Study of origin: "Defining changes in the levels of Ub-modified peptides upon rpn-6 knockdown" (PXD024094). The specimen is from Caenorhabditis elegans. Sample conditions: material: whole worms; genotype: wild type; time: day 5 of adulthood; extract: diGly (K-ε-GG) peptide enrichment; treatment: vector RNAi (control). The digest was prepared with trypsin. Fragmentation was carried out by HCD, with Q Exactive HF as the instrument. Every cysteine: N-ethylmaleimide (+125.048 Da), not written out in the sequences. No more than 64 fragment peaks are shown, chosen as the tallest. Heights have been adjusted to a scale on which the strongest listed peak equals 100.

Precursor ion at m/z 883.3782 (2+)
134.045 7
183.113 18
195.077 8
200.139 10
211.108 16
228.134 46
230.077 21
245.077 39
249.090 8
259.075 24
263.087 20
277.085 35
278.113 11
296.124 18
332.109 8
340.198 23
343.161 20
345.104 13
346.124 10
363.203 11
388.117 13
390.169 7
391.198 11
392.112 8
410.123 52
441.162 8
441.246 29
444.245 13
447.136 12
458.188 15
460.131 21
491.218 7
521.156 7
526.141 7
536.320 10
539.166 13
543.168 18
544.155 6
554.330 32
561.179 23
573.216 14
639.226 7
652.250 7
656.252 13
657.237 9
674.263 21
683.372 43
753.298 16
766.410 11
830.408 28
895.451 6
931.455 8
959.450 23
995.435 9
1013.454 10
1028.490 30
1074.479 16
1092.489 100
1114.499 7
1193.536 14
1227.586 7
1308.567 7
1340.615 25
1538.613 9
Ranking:
1. INDDDTPK(gg)TLEM(ox)ED (0.99)
Modifications: a diglycine remnant of ubiquitin on K8 and oxidation on M12 | Elemental formula: C70H112N18O33S | Share of listed intensity explained: 78% | Bond coverage: 12 of 13 | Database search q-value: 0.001 | Termini: one end was not made by the enzyme | Order not shown by the fragments: I1-N2
What each peak is:
1092.49	y8
410.12	y3
228.13	b2
683.37	internal PK(gg)TLE
245.08	y2-H2O
277.09	internal EM(ox)
554.33	internal PK(gg)TL
1028.49	y8-CH4SO
441.25	internal TPK(gg)
830.41	internal PK(gg)TLEM(ox)
259.08	internal EM(ox)-H2O
340.20	internal PK(gg)
230.08	internal ND
460.13	internal NDDD
674.26	b6
343.16	b3
263.09	y2
1074.48	y8-H2O
753.30	y6
211.11	b2-NH3
458.19	b4
573.22	b5
1193.54	y9
656.25	b6-H2O
539.17	y4
345.10	internal NDD
447.14	internal DDDT
1013.45	b8
200.14	a2
346.12	y3-CH4SO
995.44	y7
1538.61	y12
657.24	b6-NH3
392.11	y3-H2O
332.11	internal DDT
249.09	internal EM(ox)-CO
441.16	b4-NH3
1227.59	b10
134.05	y1
1114.50	b9
652.25	y5
521.16	y4-H2O
491.22	internal TLEM(ox)
1308.57	y10
390.17	internal LEM(ox)